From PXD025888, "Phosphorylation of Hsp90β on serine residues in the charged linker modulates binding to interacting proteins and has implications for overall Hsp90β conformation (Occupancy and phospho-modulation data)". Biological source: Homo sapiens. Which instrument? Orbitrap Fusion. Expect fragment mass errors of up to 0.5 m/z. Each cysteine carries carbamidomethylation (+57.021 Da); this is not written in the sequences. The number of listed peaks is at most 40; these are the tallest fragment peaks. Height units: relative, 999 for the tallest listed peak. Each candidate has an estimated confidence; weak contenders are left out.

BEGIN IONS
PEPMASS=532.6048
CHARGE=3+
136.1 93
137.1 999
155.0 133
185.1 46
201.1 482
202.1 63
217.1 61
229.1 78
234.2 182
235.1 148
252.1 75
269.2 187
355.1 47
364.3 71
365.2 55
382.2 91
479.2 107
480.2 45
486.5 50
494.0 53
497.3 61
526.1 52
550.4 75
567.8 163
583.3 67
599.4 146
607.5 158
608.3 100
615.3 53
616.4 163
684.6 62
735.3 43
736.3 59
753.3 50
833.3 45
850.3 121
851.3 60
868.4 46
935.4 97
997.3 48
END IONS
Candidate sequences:
1. DLK[+8.0142]PHEDQQDINK[+8.0142], 0.99
PTMs: a heavy SILAC label on K3 and a heavy SILAC label on K13 | Elemental formula: C54[13C]12H106N16[15N]4O25 | Matched intensity: 65% | Protein: Erbin (ERBIN, Q96RT1) | Organism: Homo sapiens | Neutral mass: 1594.793 Da | Order not fixed by the main ion series: D1-L2
Ion assignments:
137.1,y1-18
155.0,y1
201.1,a2
229.1,b2
252.1,y2-17
269.2,y2
364.3,y3-18
382.2,y3
479.2,y4-18
486.5,b8(2+)
497.3,y4
550.4,b9(2+)
567.8,y9(2+)
599.4,b5
616.4,y10(2+)
684.6,y11(2+)
753.3,y6
868.4,y7
997.3,y8